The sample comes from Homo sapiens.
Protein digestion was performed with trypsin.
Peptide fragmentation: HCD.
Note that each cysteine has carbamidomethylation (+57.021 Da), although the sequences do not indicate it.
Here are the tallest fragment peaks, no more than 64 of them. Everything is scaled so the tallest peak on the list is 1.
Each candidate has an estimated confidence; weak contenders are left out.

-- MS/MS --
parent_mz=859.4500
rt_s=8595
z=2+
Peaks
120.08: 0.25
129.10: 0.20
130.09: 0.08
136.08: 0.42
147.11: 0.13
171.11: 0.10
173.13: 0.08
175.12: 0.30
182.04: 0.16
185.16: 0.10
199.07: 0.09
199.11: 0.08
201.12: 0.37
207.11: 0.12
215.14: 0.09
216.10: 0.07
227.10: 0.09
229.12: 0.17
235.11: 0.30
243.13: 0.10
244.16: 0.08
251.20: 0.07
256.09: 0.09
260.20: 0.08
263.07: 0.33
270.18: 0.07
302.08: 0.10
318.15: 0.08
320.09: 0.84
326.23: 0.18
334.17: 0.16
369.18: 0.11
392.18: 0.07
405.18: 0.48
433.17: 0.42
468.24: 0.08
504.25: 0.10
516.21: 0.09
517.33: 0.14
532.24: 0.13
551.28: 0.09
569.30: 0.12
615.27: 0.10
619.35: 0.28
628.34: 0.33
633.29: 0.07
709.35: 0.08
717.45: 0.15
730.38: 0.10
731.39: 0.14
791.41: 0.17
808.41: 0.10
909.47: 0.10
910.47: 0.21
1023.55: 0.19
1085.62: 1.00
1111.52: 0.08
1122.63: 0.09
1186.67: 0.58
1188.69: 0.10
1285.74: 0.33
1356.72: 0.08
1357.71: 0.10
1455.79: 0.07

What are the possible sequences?
DM(+15.99)GLVTPEAASLGTVIK
Assignment confidence: 99%

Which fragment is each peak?
1085.62 → y11+
320.09 → b3+
1186.67 → y12+
405.18 → a4+
433.17 → b4+
263.07 → b2+
1285.74 → y13+
129.10 → y1-H2O+
717.45 → y7+
517.33 → y5+
532.24 → b5+
147.11 → y1+
369.18 → b4-CH4SO+
504.25 → a5+
302.08 → b3-H2O+
256.09 → b3-CH4SO+
199.07 → b2-CH4SO+
318.15 → int(M(+15.99)GL)
260.20 → y2+
130.09 → y1-NH3+
468.24 → b5-CH4SO+
633.29 → b6+
270.18 → int(GLV)

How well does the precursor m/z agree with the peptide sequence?
The error is -6.6 ppm relative to the theoretical m/z of 859.4557.

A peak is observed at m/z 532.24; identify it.
The identity of the m/z 532.24 peak is b5+: the first 5 residues (DMGLV), charge 1+.

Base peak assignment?
m/z 1085.62 corresponds to y11+, i.e. the last 11 residues (PEAASLGTVIK), charge 1+.